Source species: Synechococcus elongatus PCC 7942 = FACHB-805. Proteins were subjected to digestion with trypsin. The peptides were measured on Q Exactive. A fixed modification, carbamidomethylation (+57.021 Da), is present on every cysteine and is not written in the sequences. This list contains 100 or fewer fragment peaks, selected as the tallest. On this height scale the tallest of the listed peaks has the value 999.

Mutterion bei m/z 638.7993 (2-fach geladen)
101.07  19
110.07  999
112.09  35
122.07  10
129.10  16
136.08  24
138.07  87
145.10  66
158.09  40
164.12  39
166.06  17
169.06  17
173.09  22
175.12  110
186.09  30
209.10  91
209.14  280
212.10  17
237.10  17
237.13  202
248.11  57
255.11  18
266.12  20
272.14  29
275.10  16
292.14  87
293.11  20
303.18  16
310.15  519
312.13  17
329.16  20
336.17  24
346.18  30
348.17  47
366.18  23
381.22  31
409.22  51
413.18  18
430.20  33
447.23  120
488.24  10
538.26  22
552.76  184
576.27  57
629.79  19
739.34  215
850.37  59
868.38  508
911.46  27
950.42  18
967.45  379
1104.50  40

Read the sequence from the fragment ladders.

Precursor at m/z 638.7993 and 2+, hence neutral mass 1275.584 Da.

y series read C-terminus first; origin at water plus a proton (19.018):
y1 175.12: +156.10 = R
y3 346.18: +171.06 = a gap (could be G + N, in either order)
y4 447.23: +101.05 = T
y5 576.27: +129.04 = E
y6 739.34: +163.07 = Y
y7 868.38: +129.04 = E
y8 967.45: +99.07 = V
y9 1104.50: +137.05 = H
Remainder from the last y ion to MH+: 172.09 = a gap (could be A + T, in either order)

b ladder, starting at 1.007 for a proton, read from the N-terminus:
b2 173.09: +172.08 = a gap (could be A + T, in either order)
b3 310.15: +137.06 = H
b4 409.22: +99.07 = V
b5 538.26: +129.04 = E

Reading, N- to C-terminus: (172.08 Da)HVEYET(171.06 Da)R (unresolved stretches are given as masses).

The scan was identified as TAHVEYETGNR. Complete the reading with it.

The gap of 172.08 is TA, calculated 172.085.
The gap of 171.06 is GN, calculated 171.064.
The whole peptide comes to 1275.584 Da, against 1275.584 measured.

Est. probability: 0.99
Assignments: {"y1": 175.12, "y3": 346.18, "y4": 447.23, "y5": 576.27, "y6": 739.34, "y7": 868.38, "y8": 967.45, "y9": 1104.50, "y9++": 552.76, "b2": 173.09, "b3": 310.15, "b4": 409.22, "b5": 538.26, "y1-NH3": 158.09, "y2-NH3": 272.14, "y3-NH3": 329.16, "y4-NH3": 430.20, "y7-H2O": 850.37, "y8-NH3": 950.42, "b3-H2O": 292.14, "a2": 145.10, "a4": 381.22, "prec-H2O++": 629.79, "internal-AH": 209.10, "internal-HV-CO": 209.14, "internal-HV": 237.13, "internal-EY-H2O": 275.10, "internal-EY": 293.11, "internal-HVE-H2O": 348.17, "internal-HVE": 366.18, "imm H": 110.07, "imm R-NH3": 112.09, "imm Y": 136.08}